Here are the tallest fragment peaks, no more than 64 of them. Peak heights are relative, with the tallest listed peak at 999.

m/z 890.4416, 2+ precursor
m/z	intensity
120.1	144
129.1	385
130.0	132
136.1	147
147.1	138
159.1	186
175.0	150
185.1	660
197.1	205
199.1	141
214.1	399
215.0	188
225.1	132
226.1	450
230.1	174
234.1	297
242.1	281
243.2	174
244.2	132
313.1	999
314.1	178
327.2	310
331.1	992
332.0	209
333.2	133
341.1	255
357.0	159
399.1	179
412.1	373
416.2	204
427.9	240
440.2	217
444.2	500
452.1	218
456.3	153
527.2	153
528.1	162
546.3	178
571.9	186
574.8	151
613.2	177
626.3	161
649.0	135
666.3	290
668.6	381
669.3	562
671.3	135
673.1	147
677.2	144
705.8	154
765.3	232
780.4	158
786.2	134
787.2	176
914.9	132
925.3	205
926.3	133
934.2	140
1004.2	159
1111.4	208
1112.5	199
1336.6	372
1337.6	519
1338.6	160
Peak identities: [(147.1, "y1"), (234.1, "y2"), (333.2, "y3"), (666.3, "y6"), (765.3, "y7"), (925.3, "y8"), (1111.4, "y9"), (1336.6, "y11"), (668.6, "y11²⁺"), (331.1, "b3"), (444.2, "b4"), (669.3, "b6"), (129.1, "y1-H2O"), (185.1, "b2-H2O"), (313.1, "b3-H2O"), (175.0, "a2"), (416.2, "a4"), (120.1, "Imm-F"), (159.1, "Imm-W"), (926.3, "y8 M+1")]
Best hit: TTQIPQWC(cam)VDFAVSK [99%]
Theoretical neutral mass: 1778.8662 Da | Precursor error: +1.4 ppm | Intensity explained: 45% | Bonds covered: 9 of 14 | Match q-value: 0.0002 | Protein: ATP-dependent RNA helicase DHX15 homolog (Dhx15, Q7K3M5) | Order taken from the database: T1-Q3, P5-Q6, D10-A12

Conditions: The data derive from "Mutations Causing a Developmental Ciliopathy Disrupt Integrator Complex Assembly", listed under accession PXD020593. The study's record names Drosophila melanogaster and Homo sapiens. The proteins were cleaved with trypsin. Mass spectrometer used: Orbitrap Fusion. Low-resolution MS/MS; allow 0.5 m/z on fragment masses.